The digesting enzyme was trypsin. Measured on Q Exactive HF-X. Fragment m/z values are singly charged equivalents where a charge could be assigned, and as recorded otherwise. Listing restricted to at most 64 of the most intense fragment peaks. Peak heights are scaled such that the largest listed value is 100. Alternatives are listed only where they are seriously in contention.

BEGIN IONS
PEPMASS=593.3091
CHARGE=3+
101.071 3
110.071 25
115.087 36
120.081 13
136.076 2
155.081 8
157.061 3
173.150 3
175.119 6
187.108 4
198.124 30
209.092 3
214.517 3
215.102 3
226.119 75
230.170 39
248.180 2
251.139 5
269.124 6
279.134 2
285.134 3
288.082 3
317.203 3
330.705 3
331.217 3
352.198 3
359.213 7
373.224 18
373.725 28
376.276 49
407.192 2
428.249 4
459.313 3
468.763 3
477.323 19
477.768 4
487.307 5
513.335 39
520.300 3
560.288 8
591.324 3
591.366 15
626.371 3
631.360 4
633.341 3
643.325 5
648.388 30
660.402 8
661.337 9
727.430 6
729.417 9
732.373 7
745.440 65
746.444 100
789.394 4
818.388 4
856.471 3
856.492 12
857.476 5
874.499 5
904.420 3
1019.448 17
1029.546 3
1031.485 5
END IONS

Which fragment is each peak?
y1 (376.28), y2 (513.34), y3 (660.40), y3 2+ (330.71), y5 (874.50), b1 (359.21), b3 (560.29), b4 (661.34), b5 (732.37), b6 (789.39), b7 (904.42), b8 (1019.45), y5-H2O (856.49), y5-NH3 (857.48), b4-H2O (643.33), a1 (331.22), a4 (633.34), internal-GN[Deamidated]D (288.08), immonium H (110.07), immonium F (120.08), cleaved tag (230.17)

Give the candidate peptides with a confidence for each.
[TMT6plex]-ESNTAGN[Deamidated]DVFHK[TMT6plex]
Confidence in the match: 0.99

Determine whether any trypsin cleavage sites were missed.
No site was missed.

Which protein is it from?
Chloride intracellular channel protein 3 (CLIC3, O95833), residues 100 to 111.

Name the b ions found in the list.
b1, b3, b4, b5, b6, b7 and b8.